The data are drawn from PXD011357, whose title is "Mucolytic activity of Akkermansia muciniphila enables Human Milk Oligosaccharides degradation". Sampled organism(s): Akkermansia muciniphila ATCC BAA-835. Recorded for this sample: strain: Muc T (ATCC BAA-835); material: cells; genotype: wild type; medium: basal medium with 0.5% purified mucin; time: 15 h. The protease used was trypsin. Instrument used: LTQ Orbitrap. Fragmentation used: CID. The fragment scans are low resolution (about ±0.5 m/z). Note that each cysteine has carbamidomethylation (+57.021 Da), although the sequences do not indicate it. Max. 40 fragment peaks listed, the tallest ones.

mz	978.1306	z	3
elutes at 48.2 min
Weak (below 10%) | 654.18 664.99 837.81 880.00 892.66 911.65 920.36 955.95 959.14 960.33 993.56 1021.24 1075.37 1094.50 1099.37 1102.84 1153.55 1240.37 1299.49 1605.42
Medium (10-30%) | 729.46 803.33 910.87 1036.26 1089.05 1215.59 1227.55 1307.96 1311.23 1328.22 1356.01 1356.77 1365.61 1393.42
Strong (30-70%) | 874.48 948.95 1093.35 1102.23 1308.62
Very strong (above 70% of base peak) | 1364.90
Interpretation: YICHFPETEEIWSFGSGYGGNALLGK
Reliability: highly likely, 90%
Elemental formula: C135H190N32O40S
Precursor mass error: +5.5 ppm
Matched intensity: 73%
Protein: Phosphoenolpyruvate carboxykinase [GTP] (pckG, B2URF0)
Neutral mass: 2931.370 Da
Order not shown by the fragments: Y1-I2, C3-E7, T8-W12, S16-G17, G19-L23
Peak assignments:
b24^2 1364.90
y9-H2O 874.48
b23^2 1308.62
b18^2 1102.23
y12 1093.35
b15^2 948.95
b24-H2O^2 1356.01
y11 1036.26
y8 729.46
b12^2 803.33
y24^2 1328.22
b25^2 1393.42
y13 1240.37
b14^2 920.36
y12-H2O 1075.37
b13-H2O^2 837.81
b23-H2O^2 1299.49
y12+i 1094.50
b17^2 1021.24
y19^2 993.56
b12 1605.42